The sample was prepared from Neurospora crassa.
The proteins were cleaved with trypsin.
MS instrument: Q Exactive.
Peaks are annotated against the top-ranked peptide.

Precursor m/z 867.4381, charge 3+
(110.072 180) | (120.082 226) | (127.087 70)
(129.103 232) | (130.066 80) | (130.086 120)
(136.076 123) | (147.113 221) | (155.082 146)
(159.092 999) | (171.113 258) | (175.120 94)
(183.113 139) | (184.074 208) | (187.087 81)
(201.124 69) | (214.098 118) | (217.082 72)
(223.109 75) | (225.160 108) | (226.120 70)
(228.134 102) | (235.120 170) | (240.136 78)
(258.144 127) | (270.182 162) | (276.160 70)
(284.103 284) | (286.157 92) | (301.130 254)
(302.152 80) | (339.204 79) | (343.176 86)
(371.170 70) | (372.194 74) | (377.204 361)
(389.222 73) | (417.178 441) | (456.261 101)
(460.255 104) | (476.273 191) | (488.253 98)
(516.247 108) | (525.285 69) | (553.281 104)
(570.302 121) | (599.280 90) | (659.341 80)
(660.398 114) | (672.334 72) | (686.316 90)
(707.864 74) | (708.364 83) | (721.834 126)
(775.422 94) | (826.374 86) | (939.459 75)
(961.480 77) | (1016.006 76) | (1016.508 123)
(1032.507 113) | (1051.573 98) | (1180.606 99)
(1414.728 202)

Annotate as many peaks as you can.
110.072: imm. H
120.082: imm. F
127.087: int PG-CO
129.103: y1-H2O
130.066: y2-NH3++
130.086: y1-NH3
136.076: imm. Y
147.113: y1
155.082: int PG
159.092: imm. W
171.113: b2
183.113: int VT-H2O
201.124: int VT
235.120: int PH
258.144: y2-H2O
270.182: b3
276.160: y2
286.157: int VW
301.130: int WN
302.152: int PGF
343.176: int GVW
377.204: y3
417.178: int PGFD
456.261: b4
476.273: y4
516.247: int PGFDV
553.281: b5-NH3
570.302: b5
659.341: y11++
660.398: y6
707.864: y12++
708.364: y12++ 13C
775.422: y7
1016.006: y18++
1016.508: y18++ 13C
1051.573: y9
1180.606: y10
1414.728: y12

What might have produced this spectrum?
IGVWNPGFDVTPHEYIDAIVTEK (near certain, 99%)

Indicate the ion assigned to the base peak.
m/z 159.092 corresponds to imm. W, i.e. the immonium ion of tryptophan.

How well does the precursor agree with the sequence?
Referenced to the computed m/z of 867.4392, the error is -1.3 ppm.

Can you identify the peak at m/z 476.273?
Identity of m/z 476.273: y4 - the last 4 residues (VTEK), charge 1+.

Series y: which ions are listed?
y1, y2, y3, y4, y6, y7, y9, y10, y11, y12 and y18.